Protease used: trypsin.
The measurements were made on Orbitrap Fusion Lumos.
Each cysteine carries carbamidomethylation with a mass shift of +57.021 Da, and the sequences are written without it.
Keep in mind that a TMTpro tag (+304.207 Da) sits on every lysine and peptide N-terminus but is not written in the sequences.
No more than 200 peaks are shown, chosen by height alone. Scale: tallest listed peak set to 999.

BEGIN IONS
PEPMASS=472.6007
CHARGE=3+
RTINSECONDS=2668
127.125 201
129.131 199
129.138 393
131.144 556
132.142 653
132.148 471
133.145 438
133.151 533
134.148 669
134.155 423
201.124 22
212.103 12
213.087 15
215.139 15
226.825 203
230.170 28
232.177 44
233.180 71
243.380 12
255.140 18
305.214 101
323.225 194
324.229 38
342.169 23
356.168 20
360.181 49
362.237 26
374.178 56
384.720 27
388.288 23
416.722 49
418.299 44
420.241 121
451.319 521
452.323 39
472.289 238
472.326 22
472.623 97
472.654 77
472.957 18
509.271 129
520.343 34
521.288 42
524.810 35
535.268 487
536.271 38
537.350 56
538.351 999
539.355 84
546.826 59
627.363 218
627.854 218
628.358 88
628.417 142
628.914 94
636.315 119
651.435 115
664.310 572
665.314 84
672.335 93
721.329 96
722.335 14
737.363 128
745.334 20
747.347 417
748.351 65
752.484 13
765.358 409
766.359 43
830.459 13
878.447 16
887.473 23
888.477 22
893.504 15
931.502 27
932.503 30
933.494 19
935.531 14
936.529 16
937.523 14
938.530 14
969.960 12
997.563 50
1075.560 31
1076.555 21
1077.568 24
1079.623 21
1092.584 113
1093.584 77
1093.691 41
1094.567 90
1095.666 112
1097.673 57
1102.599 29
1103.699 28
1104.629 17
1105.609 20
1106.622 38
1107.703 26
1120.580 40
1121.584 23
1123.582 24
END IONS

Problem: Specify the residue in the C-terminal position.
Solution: That is lysine (K).

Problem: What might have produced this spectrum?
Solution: DDETLSK
Estimated probability: 99%

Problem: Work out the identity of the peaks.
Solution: 127.125 reporter, 129.131 reporter, 129.138 reporter, 131.144 reporter, 132.142 reporter, 132.148 reporter, 133.145 reporter, 133.151 reporter, 134.148 reporter, 134.155 reporter, 201.124 LS internal, 215.139 TL internal, 305.214 intact tag, 420.241 b1, 451.319 y1, 452.323 y1 M+1, 520.343 y2-18, 535.268 b2, 536.271 b2 M+1, 538.351 y2, 539.355 y2 M+1, 636.315 a3, 651.435 y3, 664.310 b3, 665.314 b3 M+1, 737.363 a4, 747.347 b4-18, 748.351 b4-18 M+1, 752.484 y4, 765.358 b4, 766.359 b4 M+1, 878.447 b5

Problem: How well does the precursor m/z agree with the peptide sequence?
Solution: Calculated m/z 472.6006 implies an error of +0.1 ppm.

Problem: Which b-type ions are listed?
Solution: b1, b2, b3, b4 and b5.